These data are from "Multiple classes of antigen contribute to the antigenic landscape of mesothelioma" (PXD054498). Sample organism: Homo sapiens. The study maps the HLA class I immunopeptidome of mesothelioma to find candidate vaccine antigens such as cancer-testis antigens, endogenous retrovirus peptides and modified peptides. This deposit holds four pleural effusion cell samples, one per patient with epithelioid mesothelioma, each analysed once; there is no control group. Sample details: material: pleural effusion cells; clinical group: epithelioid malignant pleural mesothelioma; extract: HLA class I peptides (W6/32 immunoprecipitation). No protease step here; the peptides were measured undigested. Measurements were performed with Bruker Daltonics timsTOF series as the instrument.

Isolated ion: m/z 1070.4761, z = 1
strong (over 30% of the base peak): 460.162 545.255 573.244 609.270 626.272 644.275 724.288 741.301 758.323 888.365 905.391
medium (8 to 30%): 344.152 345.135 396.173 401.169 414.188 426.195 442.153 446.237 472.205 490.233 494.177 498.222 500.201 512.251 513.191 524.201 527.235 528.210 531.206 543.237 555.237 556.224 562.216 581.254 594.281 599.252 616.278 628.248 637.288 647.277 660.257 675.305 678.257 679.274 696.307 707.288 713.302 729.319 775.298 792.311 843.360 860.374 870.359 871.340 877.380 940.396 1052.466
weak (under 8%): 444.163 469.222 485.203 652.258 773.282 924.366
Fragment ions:
* 498.222 = y4
* 345.135 = b3 +TEN
* 460.162 = b4 +D
* 573.244 = b5 +I
* 644.275 = b6 +A
* 758.323 = b7 +N
* 905.391 = b8 +F
* 594.281 = y5-NH3
* 442.153 = b4-H2O
* 555.237 = b5-H2O
* 556.224 = b5-NH3
* 626.272 = b6-H2O
* 741.301 = b7-NH3
* 888.365 = b8-NH3
* 545.255 = a5
* 616.278 = a6
* 1052.466 = prec-H2O
* 414.188 = int. NDIA
* 446.237 = int. IANF
* 472.205 = int. ENDI
Putative peptide: TENDIANFF
Estimated confidence: confident
Elemental formula: C48H67N11O17; Calculated monoisotopic mass: 1069.4716 Da; Mass error: -2.6 ppm; Share of listed intensity explained: 49%; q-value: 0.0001; Protein's organism: Homo sapiens; Measured neutral mass: 1069.469 Da